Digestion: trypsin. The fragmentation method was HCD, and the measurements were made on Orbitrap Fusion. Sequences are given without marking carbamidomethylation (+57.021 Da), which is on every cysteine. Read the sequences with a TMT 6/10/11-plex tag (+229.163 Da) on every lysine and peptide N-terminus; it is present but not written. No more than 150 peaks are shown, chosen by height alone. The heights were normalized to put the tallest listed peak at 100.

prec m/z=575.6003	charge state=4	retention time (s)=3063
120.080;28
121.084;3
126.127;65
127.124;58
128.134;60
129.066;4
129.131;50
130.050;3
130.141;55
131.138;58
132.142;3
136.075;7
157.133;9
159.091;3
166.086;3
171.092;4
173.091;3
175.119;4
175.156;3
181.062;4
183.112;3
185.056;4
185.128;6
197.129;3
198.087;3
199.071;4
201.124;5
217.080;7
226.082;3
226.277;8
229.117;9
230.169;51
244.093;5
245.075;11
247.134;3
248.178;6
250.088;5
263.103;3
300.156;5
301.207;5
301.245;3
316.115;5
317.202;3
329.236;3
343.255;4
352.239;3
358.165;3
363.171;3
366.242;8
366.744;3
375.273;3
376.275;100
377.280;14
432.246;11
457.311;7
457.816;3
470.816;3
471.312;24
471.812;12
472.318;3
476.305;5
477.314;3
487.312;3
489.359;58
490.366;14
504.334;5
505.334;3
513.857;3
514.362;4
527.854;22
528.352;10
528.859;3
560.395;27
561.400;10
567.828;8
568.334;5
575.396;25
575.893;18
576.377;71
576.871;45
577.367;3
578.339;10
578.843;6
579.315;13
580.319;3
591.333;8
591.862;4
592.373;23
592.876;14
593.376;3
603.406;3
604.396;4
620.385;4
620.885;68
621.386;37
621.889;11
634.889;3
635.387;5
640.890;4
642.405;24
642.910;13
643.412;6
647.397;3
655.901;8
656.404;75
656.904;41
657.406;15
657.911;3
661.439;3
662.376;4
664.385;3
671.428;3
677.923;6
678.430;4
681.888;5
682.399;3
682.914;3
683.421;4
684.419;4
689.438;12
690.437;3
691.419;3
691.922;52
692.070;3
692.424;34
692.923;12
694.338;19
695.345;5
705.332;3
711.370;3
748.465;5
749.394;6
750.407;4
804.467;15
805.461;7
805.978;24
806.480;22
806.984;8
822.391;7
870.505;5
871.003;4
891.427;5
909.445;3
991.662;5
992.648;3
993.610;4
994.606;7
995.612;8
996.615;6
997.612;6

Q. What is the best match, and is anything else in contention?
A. {"SGKPILEGAALDEALK": "high, 99%"}

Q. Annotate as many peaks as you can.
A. y1 at 376.275 | y2 at 489.359 | y3 at 560.395 | y4 at 689.438 | y5 at 804.467 | b1 at 317.202 | b3++ at 366.242 | b5++ at 471.312 | b6++ at 527.854 | b7++ at 592.373 | b8++ at 620.885 | b9++ at 656.404 | b10++ at 691.922 | b11++ at 748.465 | b12++ at 805.978 | b13++ at 870.505 | y4-H2O at 671.428 | b9-H2O++ at 647.397 | b10-H2O++ at 682.914 | internal GA at 129.066 | internal AL-CO at 157.133 | internal AL at 185.128 | internal LD-CO at 201.124 | internal DE-CO at 217.080 | internal LD at 229.117 | internal DE at 245.075 | internal LEG at 300.156 | internal DEA at 316.115 | tag ion at 230.169 | tag reporter at 126.127 | tag reporter at 127.124 | tag reporter at 128.134 | tag reporter at 129.131 | tag reporter at 130.141 | tag reporter at 131.138 | tag reporter isotope at 132.142 | b3++ isotope at 366.744 | y1 isotope at 377.280 | b5++ isotope at 471.812 | b5++ 2nd isotope at 472.318 | y2 isotope at 490.366 | b6++ isotope at 528.352 | b6++ 2nd isotope at 528.859 | y3 isotope at 561.400 | b7++ isotope at 592.876 | b7++ 2nd isotope at 593.376 | b8++ isotope at 621.386 | b8++ 2nd isotope at 621.889 | b9++ isotope at 656.904 | b9++ 2nd isotope at 657.406 | b9++ 3rd isotope at 657.911 | b10-H2O++ isotope at 683.421 | y4 isotope at 690.437 | b10++ isotope at 692.424 | b10++ 2nd isotope at 692.923 | b12++ isotope at 806.480 | b12++ 2nd isotope at 806.984 | b13++ isotope at 871.003

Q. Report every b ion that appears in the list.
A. b1, b3, b5, b6, b7, b8, b9, b10, b11, b12 and b13.

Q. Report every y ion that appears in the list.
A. y1, y2, y3, y4 and y5.

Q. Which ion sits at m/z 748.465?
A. Ion: b11++. m/z: 748.465. Corresponds to the first 11 residues (SGKPILEGAAL), charge 2+.